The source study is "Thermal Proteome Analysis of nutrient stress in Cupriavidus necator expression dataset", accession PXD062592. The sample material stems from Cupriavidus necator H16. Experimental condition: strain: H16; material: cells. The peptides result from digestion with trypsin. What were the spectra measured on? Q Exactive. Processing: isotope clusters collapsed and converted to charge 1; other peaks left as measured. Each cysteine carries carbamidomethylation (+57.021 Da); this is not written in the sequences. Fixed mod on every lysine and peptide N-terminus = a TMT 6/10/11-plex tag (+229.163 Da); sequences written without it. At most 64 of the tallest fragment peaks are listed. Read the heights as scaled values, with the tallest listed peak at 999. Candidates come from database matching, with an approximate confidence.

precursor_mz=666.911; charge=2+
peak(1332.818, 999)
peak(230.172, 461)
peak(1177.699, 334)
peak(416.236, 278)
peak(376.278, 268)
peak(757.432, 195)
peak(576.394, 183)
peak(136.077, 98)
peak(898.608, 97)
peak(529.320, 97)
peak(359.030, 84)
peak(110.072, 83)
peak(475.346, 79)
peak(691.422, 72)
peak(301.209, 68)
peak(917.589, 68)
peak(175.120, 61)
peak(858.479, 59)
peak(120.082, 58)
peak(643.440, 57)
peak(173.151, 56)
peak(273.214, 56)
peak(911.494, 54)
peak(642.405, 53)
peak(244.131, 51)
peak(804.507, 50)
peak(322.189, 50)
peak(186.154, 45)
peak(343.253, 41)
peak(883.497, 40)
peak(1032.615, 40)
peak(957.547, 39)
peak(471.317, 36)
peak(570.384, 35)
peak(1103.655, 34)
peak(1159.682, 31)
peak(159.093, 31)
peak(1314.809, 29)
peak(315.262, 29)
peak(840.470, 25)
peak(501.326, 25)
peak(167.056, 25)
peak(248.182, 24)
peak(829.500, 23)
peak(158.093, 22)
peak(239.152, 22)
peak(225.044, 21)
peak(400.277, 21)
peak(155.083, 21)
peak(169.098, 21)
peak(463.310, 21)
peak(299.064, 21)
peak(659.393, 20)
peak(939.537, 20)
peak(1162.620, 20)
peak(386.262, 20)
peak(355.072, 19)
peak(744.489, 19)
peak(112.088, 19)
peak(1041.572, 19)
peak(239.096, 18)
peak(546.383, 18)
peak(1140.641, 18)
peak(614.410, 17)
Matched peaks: {"tag ion": 230.172, "a1": 273.214, "b1": 301.209, "y1": 376.278, "b2": 416.236, "y2": 475.346, "a3": 501.326, "b3": 529.320, "y3": 576.394, "a4": 614.410, "b4": 642.405, "y4": 691.422, "b5": 757.432, "y5": 804.507, "b6-H2O": 840.470, "b6": 858.479, "y6": 917.589, "b7-H2O": 939.537, "b7": 957.547, "y7": 1032.615, "prec": 1332.818}
Possible peptides:
1. ADLLDTVK (near certain)
Mods: only the fixed ones
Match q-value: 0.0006
Protein: ABC-type transporter, periplasmic component: PAAT family (H16_A0772, Q0KDK2)
Residues: 31-38
Precursor neutral mass: 1331.807 Da
Cleavage: one end was not made by the enzyme
Residues the ladder does not order: none